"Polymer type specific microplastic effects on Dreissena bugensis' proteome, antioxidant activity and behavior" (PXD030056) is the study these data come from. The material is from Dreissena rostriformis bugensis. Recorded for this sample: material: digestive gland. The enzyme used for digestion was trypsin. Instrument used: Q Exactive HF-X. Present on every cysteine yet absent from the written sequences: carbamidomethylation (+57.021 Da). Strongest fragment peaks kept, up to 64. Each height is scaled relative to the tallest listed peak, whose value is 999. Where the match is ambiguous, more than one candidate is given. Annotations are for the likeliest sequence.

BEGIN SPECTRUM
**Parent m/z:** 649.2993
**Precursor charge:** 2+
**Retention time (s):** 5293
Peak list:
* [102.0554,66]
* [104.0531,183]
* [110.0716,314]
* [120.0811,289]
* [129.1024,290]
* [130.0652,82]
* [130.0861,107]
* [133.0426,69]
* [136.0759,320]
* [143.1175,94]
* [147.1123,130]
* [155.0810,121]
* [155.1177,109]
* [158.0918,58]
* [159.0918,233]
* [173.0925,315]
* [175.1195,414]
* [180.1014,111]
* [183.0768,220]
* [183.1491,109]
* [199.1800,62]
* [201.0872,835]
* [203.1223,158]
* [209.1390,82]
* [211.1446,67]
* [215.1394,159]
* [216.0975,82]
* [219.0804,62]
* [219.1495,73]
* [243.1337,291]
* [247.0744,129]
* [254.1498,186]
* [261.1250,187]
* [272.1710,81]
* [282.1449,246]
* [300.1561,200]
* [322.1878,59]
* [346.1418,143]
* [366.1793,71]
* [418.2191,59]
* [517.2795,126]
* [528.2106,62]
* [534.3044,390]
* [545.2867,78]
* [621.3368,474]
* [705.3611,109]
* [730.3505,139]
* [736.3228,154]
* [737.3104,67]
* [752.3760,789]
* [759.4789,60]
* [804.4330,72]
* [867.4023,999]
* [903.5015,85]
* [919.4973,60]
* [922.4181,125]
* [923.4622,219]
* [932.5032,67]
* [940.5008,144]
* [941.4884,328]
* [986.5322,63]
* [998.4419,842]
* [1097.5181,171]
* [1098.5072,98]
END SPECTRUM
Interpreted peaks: a1 102.0554; immonium M 104.0531; immonium Y 136.0759; y1-17 158.0918; a2 173.0925; y1 175.1195; b2-18 183.0768; b2 201.0872; internal-MS 219.0804; internal-MD 247.0744; internal-PY 261.1250; b3-18 282.1449; b3 300.1561; internal-VMD 346.1418; y4-17 517.2795; b5-18 528.2106; y4 534.3044; y5 621.3368; y6 752.3760; y7 867.4023; y8 998.4419; y9 1097.5181
Candidate: EAVMDMSPYVR, 0.99
Mods: none
Formula: C55H88N14O18S2
Calculated monoisotopic mass: 1296.5842 Da
Error: -0.2 ppm
Backbone bonds with an ion: 7 of 10
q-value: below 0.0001
Observed mass: 1296.584 Da
Order not fixed by the main ion series: E1-A2, P8-V10